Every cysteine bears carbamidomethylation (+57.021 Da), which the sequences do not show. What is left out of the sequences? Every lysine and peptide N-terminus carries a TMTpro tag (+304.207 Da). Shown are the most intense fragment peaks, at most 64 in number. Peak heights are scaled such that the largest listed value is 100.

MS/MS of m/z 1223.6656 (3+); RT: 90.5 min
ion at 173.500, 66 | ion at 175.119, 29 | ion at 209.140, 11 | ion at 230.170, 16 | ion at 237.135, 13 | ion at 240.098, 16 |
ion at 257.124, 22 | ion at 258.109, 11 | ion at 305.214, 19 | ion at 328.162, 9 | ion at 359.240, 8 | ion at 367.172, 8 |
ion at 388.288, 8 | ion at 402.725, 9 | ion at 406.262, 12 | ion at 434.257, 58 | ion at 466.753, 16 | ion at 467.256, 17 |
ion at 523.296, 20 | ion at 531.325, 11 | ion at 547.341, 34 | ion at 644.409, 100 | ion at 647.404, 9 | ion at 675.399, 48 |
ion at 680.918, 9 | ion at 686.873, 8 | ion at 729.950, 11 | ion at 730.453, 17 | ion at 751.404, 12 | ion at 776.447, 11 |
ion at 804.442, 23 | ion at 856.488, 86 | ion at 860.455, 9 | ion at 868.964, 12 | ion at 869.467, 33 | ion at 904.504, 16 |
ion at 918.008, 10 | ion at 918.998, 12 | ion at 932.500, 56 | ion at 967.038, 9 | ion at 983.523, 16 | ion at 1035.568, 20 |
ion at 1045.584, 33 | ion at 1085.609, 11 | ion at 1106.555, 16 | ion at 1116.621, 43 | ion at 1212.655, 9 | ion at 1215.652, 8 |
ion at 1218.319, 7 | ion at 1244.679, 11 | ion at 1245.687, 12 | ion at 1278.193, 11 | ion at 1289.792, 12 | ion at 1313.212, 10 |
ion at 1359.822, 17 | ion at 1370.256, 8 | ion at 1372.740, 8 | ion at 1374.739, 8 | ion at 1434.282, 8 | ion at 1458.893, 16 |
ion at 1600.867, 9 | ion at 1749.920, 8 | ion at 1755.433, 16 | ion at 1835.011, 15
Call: ELQEQLAQQQVHVEMDVAKPDLTAALR
Confidence: 0.99
Molecular formula: C147[13C]14H268N40[15N]4O50S
Calculated mass: 3667.9853 Da
Protein match: Glial fibrillary acidic protein (Gfap, P47819)
Species: Rattus norvegicus
Ion assignments: 175.119 y1, 209.140 internal-VH-CO, 237.135 internal-VH, 240.098 internal-QE-H2O, 257.124 internal-QQ, 258.109 internal-QE, 305.214 tag ion, 328.162 internal-AQQ, 359.240 y3, 406.262 a1, 434.257 b1, 531.325 y5, 547.341 b2, 644.409 y6, 647.404 a3, 675.399 b3, 729.950 y11^2, 730.453 y11^2+i, 776.447 a4, 804.442 b4, 856.488 y8, 860.455 b12-NH3^2, 868.964 b12^2, 904.504 a5, 932.500 b5, 967.038 y15^2, 1035.568 y16^2, 1045.584 b6, 1116.621 b7, 1244.679 b8, 1245.687 b8+i, 1359.822 y10, 1372.740 b9, 1458.893 y11

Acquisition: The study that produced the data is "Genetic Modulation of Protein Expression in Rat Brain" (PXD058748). Species of origin: Rattus norvegicus. Conditions of this sample: material: whole brain. The protease used was trypsin. Fragmentation by HCD; spectra measured on Orbitrap Fusion.